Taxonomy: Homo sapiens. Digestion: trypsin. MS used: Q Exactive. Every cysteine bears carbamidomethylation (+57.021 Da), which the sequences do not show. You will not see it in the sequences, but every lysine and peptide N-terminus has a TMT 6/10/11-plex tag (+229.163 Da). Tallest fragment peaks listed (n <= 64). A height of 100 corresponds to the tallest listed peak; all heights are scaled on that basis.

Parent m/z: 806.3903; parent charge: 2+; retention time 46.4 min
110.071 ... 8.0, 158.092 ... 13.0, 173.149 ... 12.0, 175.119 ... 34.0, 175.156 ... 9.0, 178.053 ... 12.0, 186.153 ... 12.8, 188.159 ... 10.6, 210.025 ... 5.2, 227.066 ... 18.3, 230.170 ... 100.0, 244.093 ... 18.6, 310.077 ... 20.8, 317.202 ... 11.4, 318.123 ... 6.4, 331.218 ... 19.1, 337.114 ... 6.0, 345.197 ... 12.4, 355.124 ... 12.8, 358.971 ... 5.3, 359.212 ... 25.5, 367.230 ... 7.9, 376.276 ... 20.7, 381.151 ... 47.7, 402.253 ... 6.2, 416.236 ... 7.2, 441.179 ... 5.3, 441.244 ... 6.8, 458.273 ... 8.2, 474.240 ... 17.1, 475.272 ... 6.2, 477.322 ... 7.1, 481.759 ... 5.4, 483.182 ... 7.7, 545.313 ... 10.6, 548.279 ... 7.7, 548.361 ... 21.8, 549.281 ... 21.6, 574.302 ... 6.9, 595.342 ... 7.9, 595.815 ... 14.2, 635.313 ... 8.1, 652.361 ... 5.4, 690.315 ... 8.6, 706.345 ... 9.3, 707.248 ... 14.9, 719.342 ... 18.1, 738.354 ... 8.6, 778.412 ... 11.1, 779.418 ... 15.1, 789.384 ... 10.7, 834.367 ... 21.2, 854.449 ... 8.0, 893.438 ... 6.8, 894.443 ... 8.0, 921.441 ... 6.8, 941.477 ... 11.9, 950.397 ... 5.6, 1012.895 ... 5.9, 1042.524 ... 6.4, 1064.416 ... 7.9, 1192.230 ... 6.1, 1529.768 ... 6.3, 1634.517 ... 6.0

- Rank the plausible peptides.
  EGSTDN[Deamidated]DDATK
Certainty: 99%

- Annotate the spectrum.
  376.276 = y1, 477.322 = y2, 548.361 = y3, 778.412 = y5, 893.438 = y6, 359.212 = b1, 416.236 = b2, 719.342 = b5, 834.367 = b6, 1064.416 = b8, 331.218 = a1, 475.272 = a3, 230.170 = intact tag